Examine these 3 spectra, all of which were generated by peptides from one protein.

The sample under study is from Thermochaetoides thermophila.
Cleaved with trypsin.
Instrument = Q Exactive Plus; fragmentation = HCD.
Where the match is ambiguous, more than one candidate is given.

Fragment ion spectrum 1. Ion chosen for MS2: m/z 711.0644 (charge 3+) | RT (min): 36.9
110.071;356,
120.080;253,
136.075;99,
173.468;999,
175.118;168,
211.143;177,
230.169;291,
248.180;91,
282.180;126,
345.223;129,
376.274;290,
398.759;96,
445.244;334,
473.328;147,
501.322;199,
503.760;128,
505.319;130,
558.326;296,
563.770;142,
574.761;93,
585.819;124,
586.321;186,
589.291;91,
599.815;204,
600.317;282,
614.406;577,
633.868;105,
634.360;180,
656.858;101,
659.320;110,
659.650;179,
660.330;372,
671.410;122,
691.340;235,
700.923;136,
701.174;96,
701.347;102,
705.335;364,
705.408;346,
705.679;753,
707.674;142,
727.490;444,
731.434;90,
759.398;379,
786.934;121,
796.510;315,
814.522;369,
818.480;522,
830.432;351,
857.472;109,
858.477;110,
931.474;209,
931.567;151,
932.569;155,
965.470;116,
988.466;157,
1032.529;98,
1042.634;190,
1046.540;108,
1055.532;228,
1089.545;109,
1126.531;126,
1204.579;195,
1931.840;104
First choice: [TMT6plex]-ASILLSLDGTTAVAEDIGR [0.99]
Interpreted peaks: {"y1": 175.118, "whole tag": 230.169, "y3": 345.223, "a3": 473.328, "b3": 501.322, "y5": 589.291, "b4": 614.406, "y6": 660.330, "b5": 727.490, "y7": 759.398, "b6-H2O": 796.510, "b6": 814.522, "y8": 830.432, "y9": 931.474, "y10": 1032.529, "b8": 1042.634, "y11": 1089.545, "y12": 1204.579}

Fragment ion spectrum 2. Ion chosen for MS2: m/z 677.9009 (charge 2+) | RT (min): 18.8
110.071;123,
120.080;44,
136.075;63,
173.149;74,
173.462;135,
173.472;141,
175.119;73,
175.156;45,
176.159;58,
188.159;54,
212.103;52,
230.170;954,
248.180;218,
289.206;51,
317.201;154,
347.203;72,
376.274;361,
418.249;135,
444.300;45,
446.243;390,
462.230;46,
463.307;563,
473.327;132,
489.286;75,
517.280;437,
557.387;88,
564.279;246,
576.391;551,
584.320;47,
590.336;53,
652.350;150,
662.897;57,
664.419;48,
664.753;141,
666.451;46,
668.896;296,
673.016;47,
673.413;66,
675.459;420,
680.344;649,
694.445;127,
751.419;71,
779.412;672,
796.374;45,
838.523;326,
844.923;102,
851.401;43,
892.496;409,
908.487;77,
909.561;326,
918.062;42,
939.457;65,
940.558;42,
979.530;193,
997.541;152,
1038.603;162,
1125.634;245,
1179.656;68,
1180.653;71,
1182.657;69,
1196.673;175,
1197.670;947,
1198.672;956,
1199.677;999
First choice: [TMT6plex]-SEAYVLSK[TMT6plex] [0.99]
Interpreted peaks: {"imm Y": 136.075, "whole tag": 230.170, "a1": 289.206, "b1": 317.201, "y1": 376.274, "a2": 418.249, "b2": 446.243, "y2": 463.307, "a3": 489.286, "b3": 517.280, "y3": 576.391, "a4": 652.350, "parent-H2O++": 668.896, "y4": 675.459, "b4": 680.344, "a5": 751.419, "b5": 779.412, "y5": 838.523, "b6": 892.496, "y6": 909.561, "b7": 979.530, "y7": 1038.603}

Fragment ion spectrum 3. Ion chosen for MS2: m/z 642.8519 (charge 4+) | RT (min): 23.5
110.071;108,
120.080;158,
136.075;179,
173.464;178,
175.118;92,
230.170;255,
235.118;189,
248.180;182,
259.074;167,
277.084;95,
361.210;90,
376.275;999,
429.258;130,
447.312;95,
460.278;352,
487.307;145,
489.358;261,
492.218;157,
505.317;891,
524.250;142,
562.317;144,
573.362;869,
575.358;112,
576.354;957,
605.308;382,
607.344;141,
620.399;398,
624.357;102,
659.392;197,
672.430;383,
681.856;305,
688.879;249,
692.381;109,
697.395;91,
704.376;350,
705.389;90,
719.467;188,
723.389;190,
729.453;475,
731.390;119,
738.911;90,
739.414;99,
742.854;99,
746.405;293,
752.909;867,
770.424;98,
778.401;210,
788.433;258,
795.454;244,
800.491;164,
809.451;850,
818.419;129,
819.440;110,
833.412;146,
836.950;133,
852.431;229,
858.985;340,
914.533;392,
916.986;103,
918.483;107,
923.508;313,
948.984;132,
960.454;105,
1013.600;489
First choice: [TMT6plex]-MVLVGAGGVPHEQLVEM[Oxidation]AEK[TMT6plex] [0.99]
Interpreted peaks: {"imm H": 110.071, "whole tag": 230.170, "internal PH": 235.118, "internal EM[Oxidation]-H2O": 259.074, "internal EM[Oxidation]": 277.084, "b1": 361.210, "y1": 376.275, "b2": 460.278, "y2-H2O": 487.307, "internal PHEQ": 492.218, "y2": 505.317, "b3": 573.362, "y3": 576.354, "b11++": 624.357, "y4-CH4SO": 659.392, "b4": 672.430, "b12++": 688.879, "internal PHEQLV": 704.376, "y4": 723.389, "b5": 729.453, "y11-CH4SO++": 746.405, "b13++": 752.909, "y11++": 778.401, "y5-CH4SO": 788.433, "b6": 800.491, "b14++": 809.451, "y5": 852.431, "b15++": 858.985, "b8": 914.533, "y16-CH4SO++": 916.986, "b16++": 923.508, "y16++": 948.984, "b9": 1013.600}

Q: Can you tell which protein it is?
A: mitochondrial processing peptidase (CTHT_0055060, G0SBW8, Chaetomium thermophilum).

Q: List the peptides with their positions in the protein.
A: MVLVGAGGVPHEQLVEMAEK (260-279), SEAYVLSK (291-298), ASILLSLDGTTAVAEDIGR (431-449).

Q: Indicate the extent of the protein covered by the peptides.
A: 47 of 513 amino acid residues (9%).